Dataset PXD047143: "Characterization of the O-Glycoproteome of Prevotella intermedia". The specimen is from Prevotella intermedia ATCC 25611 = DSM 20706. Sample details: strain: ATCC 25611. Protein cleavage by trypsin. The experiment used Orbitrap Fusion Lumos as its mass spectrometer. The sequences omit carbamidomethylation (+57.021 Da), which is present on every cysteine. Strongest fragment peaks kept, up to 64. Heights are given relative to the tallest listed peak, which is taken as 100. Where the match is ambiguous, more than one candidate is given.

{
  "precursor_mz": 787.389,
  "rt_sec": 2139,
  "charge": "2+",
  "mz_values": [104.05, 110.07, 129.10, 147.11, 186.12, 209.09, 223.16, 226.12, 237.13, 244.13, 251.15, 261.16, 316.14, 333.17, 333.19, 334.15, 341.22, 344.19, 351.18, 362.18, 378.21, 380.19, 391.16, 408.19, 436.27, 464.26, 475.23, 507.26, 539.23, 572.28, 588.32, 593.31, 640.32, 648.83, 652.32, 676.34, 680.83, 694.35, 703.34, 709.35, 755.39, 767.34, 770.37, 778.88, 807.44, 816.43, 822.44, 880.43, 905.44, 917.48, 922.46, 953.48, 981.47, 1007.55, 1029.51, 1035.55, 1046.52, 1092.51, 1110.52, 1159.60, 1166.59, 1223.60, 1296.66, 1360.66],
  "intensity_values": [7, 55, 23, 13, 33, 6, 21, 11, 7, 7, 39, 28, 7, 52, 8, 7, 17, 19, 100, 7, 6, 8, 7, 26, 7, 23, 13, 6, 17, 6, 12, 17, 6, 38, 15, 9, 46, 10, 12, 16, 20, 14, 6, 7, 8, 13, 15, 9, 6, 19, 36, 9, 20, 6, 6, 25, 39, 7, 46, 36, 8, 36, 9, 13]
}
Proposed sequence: NVHLETLDLMM[Oxidation]NK
Confidence: very strong, 99%
Mods: oxidation on M11
Molecular formula: C66H112N18O22S2
Calculated mass: 1572.7640 Da
Backbone bonds with an ion: 11 of 12
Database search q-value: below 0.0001
Protein match: Internalin-like protein (PI172_0305, A0AAD1BGH2)
Residues the ladder does not order: N1-V2
Labelled peaks: 104.05 is M immonium; 110.07 is H immonium; 129.10 is y1-H2O; 147.11 is y1; 186.12 is a2; 223.16 is int(HL-CO); 237.13 is int(VH); 244.13 is y2-NH3; 251.15 is int(HL); 261.16 is y2; 333.17 is b3-H2O; 334.15 is b3-NH3; 344.19 is y3-CH4SO; 351.18 is b3; 362.18 is int(HLE-H2O); 380.19 is int(HLE); 391.16 is y3-NH3; 408.19 is y3; 436.27 is a4; 464.26 is b4; 475.23 is y4-CH4SO; 539.23 is y4; 588.32 is y5-CH4SO; 593.31 is b5; 648.83 is y11-CH4SO++; 652.32 is y5; 676.34 is b6-H2O; 680.83 is y11++; 694.35 is b6; 703.34 is y6-CH4SO; 755.39 is prec-CH4SO++; 767.34 is y6; 778.88 is prec-NH3++; 807.44 is b7; 816.43 is y7-CH4SO; 880.43 is y7; 905.44 is b8-NH3; 917.48 is y8-CH4SO; 922.46 is b8; 981.47 is y8; 1007.55 is a9; 1035.55 is b9; 1046.52 is y9-CH4SO; 1092.51 is y9-H2O; 1110.52 is y9; 1159.60 is y10-CH4SO; 1166.59 is b10; 1223.60 is y10; 1296.66 is y11-CH4SO; 1360.66 is y11